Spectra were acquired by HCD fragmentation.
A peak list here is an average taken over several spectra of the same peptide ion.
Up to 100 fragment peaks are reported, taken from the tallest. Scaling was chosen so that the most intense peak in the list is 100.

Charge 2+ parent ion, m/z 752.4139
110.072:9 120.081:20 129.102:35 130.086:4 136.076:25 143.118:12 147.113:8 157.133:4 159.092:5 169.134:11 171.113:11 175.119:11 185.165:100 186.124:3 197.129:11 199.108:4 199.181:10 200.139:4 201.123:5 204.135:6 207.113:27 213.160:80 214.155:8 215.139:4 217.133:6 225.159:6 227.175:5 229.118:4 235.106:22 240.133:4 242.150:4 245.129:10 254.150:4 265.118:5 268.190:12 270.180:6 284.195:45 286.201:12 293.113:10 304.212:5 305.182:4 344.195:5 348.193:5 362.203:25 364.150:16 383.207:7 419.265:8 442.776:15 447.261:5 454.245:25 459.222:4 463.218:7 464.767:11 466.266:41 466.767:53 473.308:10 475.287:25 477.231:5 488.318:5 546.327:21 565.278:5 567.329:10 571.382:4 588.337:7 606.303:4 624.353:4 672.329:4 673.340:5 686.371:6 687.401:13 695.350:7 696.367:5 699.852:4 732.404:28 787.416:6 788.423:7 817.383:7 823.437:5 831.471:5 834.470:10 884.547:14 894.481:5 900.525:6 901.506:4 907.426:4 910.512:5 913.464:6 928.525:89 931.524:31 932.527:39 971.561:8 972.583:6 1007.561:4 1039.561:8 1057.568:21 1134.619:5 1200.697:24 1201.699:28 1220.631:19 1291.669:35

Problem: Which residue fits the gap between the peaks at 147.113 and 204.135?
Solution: A residue mass of 57.021, that of glycine (G), matches the observed gap of 57.022.

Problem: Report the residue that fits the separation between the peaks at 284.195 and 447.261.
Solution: The gap comes to 163.066. The residue that fits is tyrosine (Y), residue mass 163.063.

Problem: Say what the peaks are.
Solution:
129.102,y1-H2O
130.086,y1-NH3
136.076,immonium Y
143.118,int IG-CO
147.113,y1
159.092,immonium W
169.134,int PV-CO
171.113,int IG
185.165,a2
186.124,y2-H2O
197.129,int PV
204.135,y2
207.113,int AY-CO
213.160,b2
235.106,int AY
242.150,int AIG
265.118,int YE-CO
284.195,b3
293.113,int YE
305.182,y3
344.195,y4-H2O
348.193,int IAY
362.203,y4
364.150,int AYE
383.207,int PVW
419.265,a4
447.261,b4
454.245,int PVWA
464.767,y9++
475.287,y5
477.231,int IAYE
546.327,y6
567.329,int PVWAI
624.353,int PVWAIG
732.404,y7
831.471,y8
910.512,y9-H2O
928.525,y9
1039.561,y10-H2O
1057.568,y10
1220.631,y11
1291.669,y12

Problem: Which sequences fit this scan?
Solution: VIAYEPVWAIGTGK (near certain)

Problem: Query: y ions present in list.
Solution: y1, y2, y3, y4, y5, y6, y7, y8, y9, y10, y11 and y12.

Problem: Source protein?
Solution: Triosephosphate isomerase (tpiA, P0A858), residues 163 to 176.

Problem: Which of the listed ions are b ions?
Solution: b2, b3 and b4.